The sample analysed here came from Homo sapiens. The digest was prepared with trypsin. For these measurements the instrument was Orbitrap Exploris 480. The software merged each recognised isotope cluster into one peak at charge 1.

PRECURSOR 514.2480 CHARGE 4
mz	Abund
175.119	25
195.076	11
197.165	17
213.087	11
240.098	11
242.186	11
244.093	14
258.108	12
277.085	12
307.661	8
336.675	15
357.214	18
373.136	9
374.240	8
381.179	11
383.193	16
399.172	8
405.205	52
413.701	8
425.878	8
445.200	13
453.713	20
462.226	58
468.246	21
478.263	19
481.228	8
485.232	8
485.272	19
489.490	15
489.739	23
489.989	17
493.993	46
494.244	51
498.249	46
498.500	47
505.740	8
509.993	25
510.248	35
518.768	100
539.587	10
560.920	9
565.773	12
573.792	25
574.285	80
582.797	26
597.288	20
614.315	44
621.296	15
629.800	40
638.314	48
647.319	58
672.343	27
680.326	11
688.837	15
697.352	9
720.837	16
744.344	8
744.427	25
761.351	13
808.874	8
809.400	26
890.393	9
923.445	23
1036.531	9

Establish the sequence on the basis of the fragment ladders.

The precursor's neutral mass is 2052.963 Da, given m/z 514.2480 and charge 4+.

With water plus a proton (19.018) as the starting point, the y ladder from the C-terminus reads:
y1 175.119: +156.101 = R
y(n) 478.263: +303.144 = a gap consistent with M(+15.99) + R
y(n) 672.343: +194.080 = H(+57.02)
y(n) 809.400: +137.057 = H
y(n) 923.445: +114.045 = N
y(n) 1036.531: +113.086 = L/I
Between the last y ion and the whole peptide (MH+): 1017.44 = a gap, not read here

Series: b; read from: N-terminus; start: a proton (1.007):
b2 242.186: +241.179 = a gap consistent with K + L/I
b3 357.214: +115.028 = D
b4 485.272: +128.058 = Q
b5 614.315: +129.043 = E
b6 761.351: +147.036 = M(+15.99)
b7 890.393: +129.042 = E

Across the two ladders, b 890.393 to the complement of y 1036.531: 128.05 = Q

Putting the steps together: <241.179>DQEM[Oxidation]EQLNHH[Carbamidomethyl]<303.144>R. This is not a full sequence. Read L as L or I.

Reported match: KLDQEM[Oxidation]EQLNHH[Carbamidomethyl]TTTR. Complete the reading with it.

Gap 241.179 -> KL (241.179)
Gap 303.144 -> TTT (303.143)
Calculated mass 2052.965 Da; observed 2052.963 Da.

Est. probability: 0.90
Matched peaks: 175.119 y1+, 240.098 int(QE-H2O), 242.186 b2+, 244.093 int(DQ), 258.108 int(QE), 277.085 int(EM[Oxidation]), 307.661 b5++, 336.675 y5++, 357.214 b3+, 373.136 int(DQE), 381.179 b6++, 405.205 y6++, 453.713 y7-NH3++, 462.226 y7++, 468.246 b4-NH3+, 478.263 y4+, 485.232 int(EQLN), 485.272 b4+, 498.249 precursor-CH4SO++++, 498.500 precursor-CH4SO++++ isotope, 509.993 precursor-NH3++++, 510.248 precursor-NH3++++ isotope, 518.768 y8++, 573.792 y9-H2O++, 574.285 y9-NH3++, 582.797 y9++, 597.288 b5-NH3+, 614.315 b5+, 638.314 y10-H2O++, 647.319 y10++, 672.343 y5+, 688.837 y11-CH4SO++, 697.352 b6-CH4SO+, 720.837 y11++, 761.351 b6+, 809.400 y6+, 890.393 b7+, 923.445 y7+, 1036.531 y8+